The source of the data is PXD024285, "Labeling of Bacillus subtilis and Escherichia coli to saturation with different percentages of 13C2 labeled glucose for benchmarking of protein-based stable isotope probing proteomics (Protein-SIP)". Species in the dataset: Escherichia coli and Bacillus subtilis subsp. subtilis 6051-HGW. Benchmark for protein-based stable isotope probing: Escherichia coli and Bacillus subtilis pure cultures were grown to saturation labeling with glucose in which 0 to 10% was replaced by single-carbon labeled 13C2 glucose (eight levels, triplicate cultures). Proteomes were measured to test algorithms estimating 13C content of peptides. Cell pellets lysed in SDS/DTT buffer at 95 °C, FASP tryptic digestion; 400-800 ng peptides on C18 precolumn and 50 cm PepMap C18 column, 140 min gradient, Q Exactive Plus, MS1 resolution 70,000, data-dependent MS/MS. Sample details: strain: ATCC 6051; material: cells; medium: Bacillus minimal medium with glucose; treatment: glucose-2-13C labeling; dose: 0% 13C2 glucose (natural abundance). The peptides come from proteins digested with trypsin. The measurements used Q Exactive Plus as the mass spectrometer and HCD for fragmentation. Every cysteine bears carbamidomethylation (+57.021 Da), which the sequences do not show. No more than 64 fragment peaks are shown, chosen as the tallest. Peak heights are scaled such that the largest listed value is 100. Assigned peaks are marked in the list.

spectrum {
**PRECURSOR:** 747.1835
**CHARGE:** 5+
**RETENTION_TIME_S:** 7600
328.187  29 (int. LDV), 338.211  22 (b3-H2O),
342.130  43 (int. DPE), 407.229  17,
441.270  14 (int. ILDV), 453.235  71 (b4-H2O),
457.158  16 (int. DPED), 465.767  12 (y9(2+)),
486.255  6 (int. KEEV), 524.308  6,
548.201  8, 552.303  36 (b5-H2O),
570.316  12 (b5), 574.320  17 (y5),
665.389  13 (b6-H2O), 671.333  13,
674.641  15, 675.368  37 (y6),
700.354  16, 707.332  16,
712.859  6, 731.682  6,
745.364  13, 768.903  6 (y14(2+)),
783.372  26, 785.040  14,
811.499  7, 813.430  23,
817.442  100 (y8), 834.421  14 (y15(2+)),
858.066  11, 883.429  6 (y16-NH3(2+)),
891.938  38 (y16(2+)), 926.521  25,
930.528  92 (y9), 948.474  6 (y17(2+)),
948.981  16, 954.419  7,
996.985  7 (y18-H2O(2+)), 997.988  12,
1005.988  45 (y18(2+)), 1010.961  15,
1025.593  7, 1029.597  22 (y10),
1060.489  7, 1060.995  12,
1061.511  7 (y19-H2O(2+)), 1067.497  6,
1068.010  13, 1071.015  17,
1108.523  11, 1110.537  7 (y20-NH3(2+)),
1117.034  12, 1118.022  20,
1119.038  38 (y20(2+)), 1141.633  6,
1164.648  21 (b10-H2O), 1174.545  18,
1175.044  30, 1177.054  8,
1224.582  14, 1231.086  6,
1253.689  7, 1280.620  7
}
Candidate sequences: {"EILDVIIKEEVVDPEDIDMLQDLVLAATNEALK + a calcium ion in place of two protons (+37.947 Da) (site open)": "40%"}